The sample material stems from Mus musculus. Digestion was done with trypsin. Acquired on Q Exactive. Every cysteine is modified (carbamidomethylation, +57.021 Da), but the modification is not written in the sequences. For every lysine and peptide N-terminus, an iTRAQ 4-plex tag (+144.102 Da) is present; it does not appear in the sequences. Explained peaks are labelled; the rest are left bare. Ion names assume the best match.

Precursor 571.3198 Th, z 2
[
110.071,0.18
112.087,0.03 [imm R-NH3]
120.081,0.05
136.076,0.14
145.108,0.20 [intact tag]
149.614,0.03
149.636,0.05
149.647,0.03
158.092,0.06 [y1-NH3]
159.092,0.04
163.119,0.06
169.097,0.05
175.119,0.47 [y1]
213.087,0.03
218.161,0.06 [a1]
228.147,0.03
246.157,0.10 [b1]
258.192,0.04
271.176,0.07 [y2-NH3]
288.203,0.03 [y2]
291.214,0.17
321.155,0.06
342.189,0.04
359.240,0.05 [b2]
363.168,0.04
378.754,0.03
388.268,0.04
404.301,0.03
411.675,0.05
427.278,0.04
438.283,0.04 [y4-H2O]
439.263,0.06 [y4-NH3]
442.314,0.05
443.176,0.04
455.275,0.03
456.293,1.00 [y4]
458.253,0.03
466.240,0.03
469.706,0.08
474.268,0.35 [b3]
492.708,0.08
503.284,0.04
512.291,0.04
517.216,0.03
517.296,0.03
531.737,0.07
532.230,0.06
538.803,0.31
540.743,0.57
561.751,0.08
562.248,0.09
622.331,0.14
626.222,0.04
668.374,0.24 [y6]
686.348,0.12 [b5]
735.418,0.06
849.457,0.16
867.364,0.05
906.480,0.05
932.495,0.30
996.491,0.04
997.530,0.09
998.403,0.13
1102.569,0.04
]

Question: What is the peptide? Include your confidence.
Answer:
* TLDPDPAIR - 0.99

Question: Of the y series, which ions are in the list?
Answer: y1, y2, y4 and y6.

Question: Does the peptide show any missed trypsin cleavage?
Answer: No, none.

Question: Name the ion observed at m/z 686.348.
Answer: The identity of the m/z 686.348 peak is b5: the first 5 residues (TLDPD), charge 1+.

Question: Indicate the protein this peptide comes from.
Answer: Exportin-2 (Cse1l, Q9ERK4), residues 18 to 26.